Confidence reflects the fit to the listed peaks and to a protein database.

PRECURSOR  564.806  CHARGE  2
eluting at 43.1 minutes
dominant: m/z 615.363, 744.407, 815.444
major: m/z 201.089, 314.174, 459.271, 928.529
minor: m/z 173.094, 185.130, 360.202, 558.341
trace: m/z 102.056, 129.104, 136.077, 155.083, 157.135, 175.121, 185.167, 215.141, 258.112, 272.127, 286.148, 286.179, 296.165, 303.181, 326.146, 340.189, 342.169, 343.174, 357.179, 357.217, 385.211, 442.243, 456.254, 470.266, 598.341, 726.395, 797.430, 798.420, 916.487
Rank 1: AQ[+0.9840]LEQGGVGIR (prob. 0.50)
Fragment matches: [(175.121, "y1 +R"), (558.341, "y6"), (815.444, "y8 +EQ"), (928.529, "y9 +L"), (201.089, "b2 +AQ[+0.9840]"), (314.174, "b3 +L"), (797.430, "y8-H2O"), (798.420, "y8-NH3"), (456.254, "y9-NH3^2"), (296.165, "b3-H2O"), (173.094, "a2"), (286.179, "a3"), (258.112, "internal EQ"), (102.056, "imm. E")]

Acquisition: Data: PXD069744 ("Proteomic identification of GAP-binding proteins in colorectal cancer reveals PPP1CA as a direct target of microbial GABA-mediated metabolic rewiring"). The sample was obtained from Homo sapiens. Conditions of this sample: strain: RKO; material: cell lysate; health: colorectal cancer; treatment: glyceraldehyde 3-phosphate. Digestion enzyme: trypsin. MS2 spectra: HCD, acquired on Orbitrap Fusion Lumos.